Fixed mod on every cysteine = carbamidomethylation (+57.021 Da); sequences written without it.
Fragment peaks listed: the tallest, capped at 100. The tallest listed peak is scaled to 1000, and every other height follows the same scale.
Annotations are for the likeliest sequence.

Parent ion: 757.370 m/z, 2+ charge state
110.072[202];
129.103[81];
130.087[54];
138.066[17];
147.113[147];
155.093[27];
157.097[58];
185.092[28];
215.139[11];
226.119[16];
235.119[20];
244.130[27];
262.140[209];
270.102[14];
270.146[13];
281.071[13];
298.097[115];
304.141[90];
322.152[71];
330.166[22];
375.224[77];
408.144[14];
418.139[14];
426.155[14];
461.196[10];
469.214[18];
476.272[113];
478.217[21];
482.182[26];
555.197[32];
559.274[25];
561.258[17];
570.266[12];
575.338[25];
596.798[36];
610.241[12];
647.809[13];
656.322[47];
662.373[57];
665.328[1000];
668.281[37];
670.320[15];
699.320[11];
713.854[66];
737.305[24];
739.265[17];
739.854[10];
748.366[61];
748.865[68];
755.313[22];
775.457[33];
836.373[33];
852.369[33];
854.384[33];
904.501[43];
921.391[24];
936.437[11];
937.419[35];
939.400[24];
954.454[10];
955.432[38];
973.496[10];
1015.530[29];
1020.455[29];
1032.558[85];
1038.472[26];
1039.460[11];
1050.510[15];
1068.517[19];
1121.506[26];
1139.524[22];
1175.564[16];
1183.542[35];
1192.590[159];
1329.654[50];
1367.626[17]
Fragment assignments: 665.328 = y11 2+, 262.140 = y2, 110.072 = imm. H, 1192.590 = y10, 147.113 = y1, 298.097 = int. HC, 476.272 = y4, 304.141 = b3-H2O, 1032.558 = y9, 129.103 = y1-H2O, 375.224 = y3, 322.152 = b3, 748.865 = precursor-H2O 2+ isotope, 713.854 = y12 2+, 748.366 = precursor-H2O 2+, 157.097 = a2, 662.373 = y6, 130.087 = y1-NH3, 1329.654 = y11, 656.322 = y11-H2O 2+, 904.501 = y8, 596.798 = y10 2+, 852.369 = b7, 775.457 = y7, 555.197 = int. HCQE, 1020.455 = b9-H2O, 1015.530 = y9-NH3, 185.092 = b2, 244.130 = y2-H2O, 1038.472 = b9, 1121.506 = b10-H2O, 482.182 = b4, 575.338 = y5, 939.400 = b8, 921.391 = b8-H2O, 330.166 = int. ELS, 1139.524 = b10, 235.119 = int. PH, 1367.626 = b12, 561.258 = b10-H2O 2+, 1175.564 = y10-NH3, 426.155 = int. HCQ, 270.102 = int. HC-CO, 418.139 = int. CQE, 570.266 = b10 2+, 610.241 = b5, 1039.460 = b9 isotope, 215.139 = int. TL, 461.196 = b8-H2O 2+
Putative peptide: SPHCQELSVTLDK
Chance of being right: 99%
Mods: only the fixed ones; Elemental formula: C63H104N18O23S; Monoisotopic mass: 1512.7242 Da; Bond coverage: 12 of 12; Source protein: Tetratricopeptide repeat protein (GPY51_11315, A0A6L9JMS0); Position in protein: 36-48; Protein's organism: Photorhabdus laumondii; Neutral mass: 1512.725 Da

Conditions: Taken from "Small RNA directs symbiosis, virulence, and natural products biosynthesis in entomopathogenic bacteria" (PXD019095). The material is from Photorhabdus laumondii. The proteins underwent trypsin digestion. Instrument of acquisition: Q Exactive.